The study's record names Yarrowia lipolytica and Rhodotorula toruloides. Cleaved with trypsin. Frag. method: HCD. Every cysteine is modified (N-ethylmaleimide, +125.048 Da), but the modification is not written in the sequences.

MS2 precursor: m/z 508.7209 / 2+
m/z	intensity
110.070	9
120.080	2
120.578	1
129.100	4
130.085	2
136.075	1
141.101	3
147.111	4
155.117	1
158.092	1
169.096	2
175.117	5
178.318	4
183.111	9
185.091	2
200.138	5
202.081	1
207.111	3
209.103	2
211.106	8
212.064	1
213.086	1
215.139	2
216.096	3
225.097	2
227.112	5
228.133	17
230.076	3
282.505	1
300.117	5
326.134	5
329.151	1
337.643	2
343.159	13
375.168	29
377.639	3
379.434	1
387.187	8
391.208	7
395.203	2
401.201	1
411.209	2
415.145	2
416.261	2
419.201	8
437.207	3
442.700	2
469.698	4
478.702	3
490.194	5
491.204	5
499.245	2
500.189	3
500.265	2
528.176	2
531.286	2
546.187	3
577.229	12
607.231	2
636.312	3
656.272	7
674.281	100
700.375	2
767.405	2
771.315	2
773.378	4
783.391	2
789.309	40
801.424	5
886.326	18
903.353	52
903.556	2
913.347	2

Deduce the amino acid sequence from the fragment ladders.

From precursor m/z 508.7209 and charge 2+, the neutral mass comes to 1015.427 Da.

y ladder, read from the C-terminal end, beginning with water plus a proton (19.018):
y1 147.111: +128.093 = K
y2 375.168: +228.057 = C(+125.05)
y3 490.194: +115.026 = D
y4 577.229: +87.035 = S
y5 674.281: +97.052 = P
y6 789.309: +115.028 = D
y7 903.353: +114.044 = N
From the last y ion to the intact peptide (MH+): 113.08 = L/I

b series, read from the N-terminus, beginning at a proton (1.007):
b2 228.133: +227.126 = a gap (could be A + R, or L/I + N, or Q + V, in either order)
b3 343.159: +115.026 = D

Calculated mass 1015.428 Da; matched peptide INDPSDCK. Note that the steps do not separate L from I.

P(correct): 0.99
Explained peaks: [(129.100, "y1-H2O"), (130.085, "y1-NH3"), (147.111, "y1"), (185.091, "int. PS"), (200.138, "a2"), (202.081, "int. ND-CO"), (211.106, "b2-NH3"), (213.086, "int. DP"), (228.133, "b2"), (230.076, "int. ND"), (300.117, "int. DPS"), (326.134, "b3-NH3"), (337.643, "y5++"), (343.159, "b3"), (375.168, "y2"), (415.145, "int. DPSD"), (490.194, "y3"), (528.176, "int. PSDC"), (577.229, "y4"), (656.272, "y5-H2O"), (674.281, "y5"), (789.309, "y6"), (886.326, "y7-NH3"), (903.353, "y7")]